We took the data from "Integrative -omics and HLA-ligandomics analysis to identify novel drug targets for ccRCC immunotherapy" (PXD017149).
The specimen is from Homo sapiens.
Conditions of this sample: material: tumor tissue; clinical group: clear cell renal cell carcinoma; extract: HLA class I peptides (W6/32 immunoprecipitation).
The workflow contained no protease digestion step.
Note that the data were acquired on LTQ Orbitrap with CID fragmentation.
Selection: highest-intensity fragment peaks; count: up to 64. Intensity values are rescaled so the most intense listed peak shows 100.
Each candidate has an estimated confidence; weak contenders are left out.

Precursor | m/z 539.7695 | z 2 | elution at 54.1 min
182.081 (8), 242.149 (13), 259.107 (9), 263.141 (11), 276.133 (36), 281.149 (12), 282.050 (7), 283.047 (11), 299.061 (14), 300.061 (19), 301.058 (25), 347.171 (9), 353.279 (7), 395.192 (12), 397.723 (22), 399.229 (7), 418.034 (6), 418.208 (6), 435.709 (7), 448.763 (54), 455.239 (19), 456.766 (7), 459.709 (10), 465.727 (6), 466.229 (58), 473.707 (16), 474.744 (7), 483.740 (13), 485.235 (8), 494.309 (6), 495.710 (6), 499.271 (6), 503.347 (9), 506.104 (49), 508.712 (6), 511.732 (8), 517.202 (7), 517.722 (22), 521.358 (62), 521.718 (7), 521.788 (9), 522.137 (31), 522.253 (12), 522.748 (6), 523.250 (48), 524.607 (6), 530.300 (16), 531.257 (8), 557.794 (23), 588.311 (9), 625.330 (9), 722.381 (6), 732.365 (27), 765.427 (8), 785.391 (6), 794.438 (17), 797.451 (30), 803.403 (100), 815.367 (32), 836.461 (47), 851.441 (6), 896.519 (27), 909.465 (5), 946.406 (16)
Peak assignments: {"259.107": "b2-NH3", "276.133": "b2", "347.171": "b3", "418.208": "y3", "466.229": "y9++", "531.257": "p-NH3++", "588.311": "y5", "732.365": "y7", "785.391": "y8-H2O", "803.403": "y8"}
Top candidate: FQAGSGIYHV
Conf.: confident
Could also be: n/a
Molecular formula: C50H71N13O14
Error: +0.1 ppm
Share of listed intensity explained: 24%
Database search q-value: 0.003
From protein: Dipeptidyl peptidase 8 (DPP8, Q6V1X1)
Location: 180-189
Protein's organism: Homo sapiens
Neutral mass: 1077.524 Da
Order not shown by the fragments: G4-S5, G6-I7, Y8-V10